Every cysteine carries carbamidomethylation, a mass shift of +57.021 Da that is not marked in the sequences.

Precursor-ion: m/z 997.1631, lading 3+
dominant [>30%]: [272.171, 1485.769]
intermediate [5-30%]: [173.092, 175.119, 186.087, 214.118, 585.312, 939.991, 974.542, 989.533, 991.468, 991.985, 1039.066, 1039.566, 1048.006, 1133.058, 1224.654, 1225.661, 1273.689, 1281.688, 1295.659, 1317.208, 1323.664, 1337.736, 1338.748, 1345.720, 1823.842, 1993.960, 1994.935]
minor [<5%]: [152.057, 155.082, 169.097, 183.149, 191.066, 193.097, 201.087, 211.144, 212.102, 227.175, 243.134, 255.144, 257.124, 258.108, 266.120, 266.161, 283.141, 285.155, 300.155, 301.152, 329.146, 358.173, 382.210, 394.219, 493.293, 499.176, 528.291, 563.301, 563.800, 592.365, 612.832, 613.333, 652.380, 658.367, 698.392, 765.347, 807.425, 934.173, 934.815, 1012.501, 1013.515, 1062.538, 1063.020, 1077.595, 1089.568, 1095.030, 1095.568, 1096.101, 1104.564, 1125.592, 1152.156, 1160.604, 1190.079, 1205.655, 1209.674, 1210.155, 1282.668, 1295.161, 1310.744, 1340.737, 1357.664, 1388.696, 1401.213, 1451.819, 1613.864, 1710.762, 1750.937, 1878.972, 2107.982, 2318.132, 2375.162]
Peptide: AAAEGPLNGILGYEERPLVSADYTNDPR with an M+1 precursor
Certainty: 0.90
Also possible: nothing close
Share of listed intensity explained: 33%; Cleavages seen: 10 of 27; Neutral mass: 2988.467 Da (M+1 peak); Residues whose order the peaks leave open: P6-L7, G9-I10, G12-D22, Y23-D26
Identified fragments: 175.119 y1, 214.118 b3, 255.144 y2-17, 258.108 internal AEG, 272.171 y2, 285.155 internal LNG, 329.146 internal AAEG, 382.210 internal GPLN, 765.347 y6, 989.533 b11-18, 991.468 y17^2, 1048.006 y18^2, 1133.058 y20^2, 1190.079 y21^2, 1295.161 y23^2, 1295.659 y23^2 isotope, 1323.664 y24^2
Probable second peptide in the scan: TAQGAGSDLIVVGAHKPDLADYLLGPNAAR (3+), giving 173.092 b2, 301.152 b3, 358.173 b4, 528.291 y5, 585.312 y6, 698.392 y7, 974.542 y9, 1089.568 y10, 1160.604 y11, 1273.689 y12, 1485.769 y14, 1613.864 y15, 1878.972 y18

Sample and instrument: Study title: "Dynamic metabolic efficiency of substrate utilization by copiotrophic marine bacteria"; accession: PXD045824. Species listed for the study: Alteromonas macleodii and Ruegeria pomeroyi DSS-3. Sample conditions: strain: DSS-3; material: cells; medium: glucose + acetate. Cleaved with trypsin. These spectra were measured on Orbitrap Fusion.